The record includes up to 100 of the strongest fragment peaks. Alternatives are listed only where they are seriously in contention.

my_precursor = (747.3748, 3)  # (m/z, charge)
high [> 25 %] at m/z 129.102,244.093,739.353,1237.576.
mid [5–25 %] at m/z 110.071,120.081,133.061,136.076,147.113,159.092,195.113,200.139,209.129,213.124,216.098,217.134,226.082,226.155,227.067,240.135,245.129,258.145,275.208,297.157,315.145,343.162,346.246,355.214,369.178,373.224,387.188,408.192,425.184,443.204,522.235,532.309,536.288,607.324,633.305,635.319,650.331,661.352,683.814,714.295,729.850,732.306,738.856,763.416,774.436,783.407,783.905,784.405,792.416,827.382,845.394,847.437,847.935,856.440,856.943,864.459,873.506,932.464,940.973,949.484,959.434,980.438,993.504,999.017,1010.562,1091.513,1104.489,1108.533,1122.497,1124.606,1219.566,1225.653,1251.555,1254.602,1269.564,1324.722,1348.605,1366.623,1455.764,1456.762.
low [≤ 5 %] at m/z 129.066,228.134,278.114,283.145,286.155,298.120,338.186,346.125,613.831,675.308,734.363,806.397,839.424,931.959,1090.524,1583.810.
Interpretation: DQVWQQMVTNHVLEADAKK
Match probability: 0.99
Mods: none | Molecular formula: C97H154N28O31S | Theoretical neutral mass: 2239.1056 Da | Error: -1.3 ppm | Backbone bonds with an ion: 16 of 18 | Precursor neutral mass: 2239.103 Da | Stretches of unproven order: D1-Q2, A15-D16
Annotation:
mz,ion
110.07,imm. H
129.10,y1-H2O
147.11,y1
159.09,imm. W
216.10,a2
226.08,b2-H2O
227.07,b2-NH3
244.09,b2
258.15,y5-NH3++
275.21,y2
343.16,b3
346.25,y3
443.20,int. WQQ
532.31,y5
661.35,y6
675.31,b11-H2O++
774.44,y7
783.41,y14-H2O++
783.91,y14-NH3++
784.41,y14-NH3++ 13C
792.42,y14++
847.44,y15-H2O++
847.94,y15-NH3++
856.44,y15++
856.94,y15++ 13C
873.51,y8
940.97,y16-NH3++
949.48,y16++
999.02,y17++
1010.56,y9
1124.61,y10
1225.65,y11
1324.72,y12
1455.76,y13
1456.76,y13 13C
1583.81,y14

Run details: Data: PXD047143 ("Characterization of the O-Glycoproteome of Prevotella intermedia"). Sample source (organism): Prevotella intermedia ATCC 25611 = DSM 20706. Experimental condition: strain: ATCC 25611. Peptides were produced with trypsin as the protease. The experiment used Orbitrap Fusion Lumos as its mass spectrometer.